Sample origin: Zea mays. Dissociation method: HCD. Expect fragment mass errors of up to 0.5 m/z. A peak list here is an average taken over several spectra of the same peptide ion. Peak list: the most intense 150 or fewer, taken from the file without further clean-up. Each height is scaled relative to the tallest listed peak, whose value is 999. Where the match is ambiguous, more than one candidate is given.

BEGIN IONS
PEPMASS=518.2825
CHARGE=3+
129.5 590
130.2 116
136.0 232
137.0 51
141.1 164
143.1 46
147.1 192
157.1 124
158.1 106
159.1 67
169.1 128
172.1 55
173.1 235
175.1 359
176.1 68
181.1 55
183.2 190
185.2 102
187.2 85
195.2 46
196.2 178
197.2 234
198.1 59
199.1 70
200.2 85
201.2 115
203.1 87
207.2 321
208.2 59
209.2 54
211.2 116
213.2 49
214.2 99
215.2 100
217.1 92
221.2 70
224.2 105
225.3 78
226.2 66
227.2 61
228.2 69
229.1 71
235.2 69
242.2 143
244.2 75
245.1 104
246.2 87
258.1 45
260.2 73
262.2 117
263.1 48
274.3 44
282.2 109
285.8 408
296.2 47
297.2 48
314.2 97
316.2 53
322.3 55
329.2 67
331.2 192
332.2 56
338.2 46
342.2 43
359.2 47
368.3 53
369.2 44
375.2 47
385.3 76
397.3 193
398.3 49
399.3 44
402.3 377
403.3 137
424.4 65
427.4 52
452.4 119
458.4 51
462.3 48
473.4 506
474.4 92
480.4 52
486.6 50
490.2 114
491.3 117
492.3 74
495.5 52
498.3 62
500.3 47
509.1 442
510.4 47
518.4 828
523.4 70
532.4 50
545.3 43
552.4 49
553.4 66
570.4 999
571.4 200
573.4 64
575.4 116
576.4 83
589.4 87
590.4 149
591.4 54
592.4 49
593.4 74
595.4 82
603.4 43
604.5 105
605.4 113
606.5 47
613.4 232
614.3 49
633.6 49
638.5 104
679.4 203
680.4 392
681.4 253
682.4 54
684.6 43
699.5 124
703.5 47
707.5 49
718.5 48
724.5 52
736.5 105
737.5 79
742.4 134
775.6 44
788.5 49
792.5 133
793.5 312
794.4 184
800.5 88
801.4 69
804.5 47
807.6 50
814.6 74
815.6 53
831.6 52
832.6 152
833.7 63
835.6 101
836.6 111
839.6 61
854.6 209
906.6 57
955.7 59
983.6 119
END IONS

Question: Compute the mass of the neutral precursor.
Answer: A neutral mass of 1551.826 Da follows from (m/z − 1.00728) × 3.

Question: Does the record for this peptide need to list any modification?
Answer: No reportable modification.

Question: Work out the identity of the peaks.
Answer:
- 175.1: y1
- 274.3: y2
- 331.2: y3
- 402.3: y4
- 473.4: y5
- 570.4: y6
- 285.8: y6^2+
- 699.5: y7
- 242.2: b2
- 452.4: b4
- 523.4: b5
- 262.2: b5^2+
- 638.5: b6
- 854.6: b8
- 983.6: b9
- 157.1: y1-H2O
- 314.2: y3-NH3
- 403.3: y4 isotope
- 474.4: y5 isotope
- 571.4: y6 isotope

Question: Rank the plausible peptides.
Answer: KIPIADTDEPAAGVR - 99%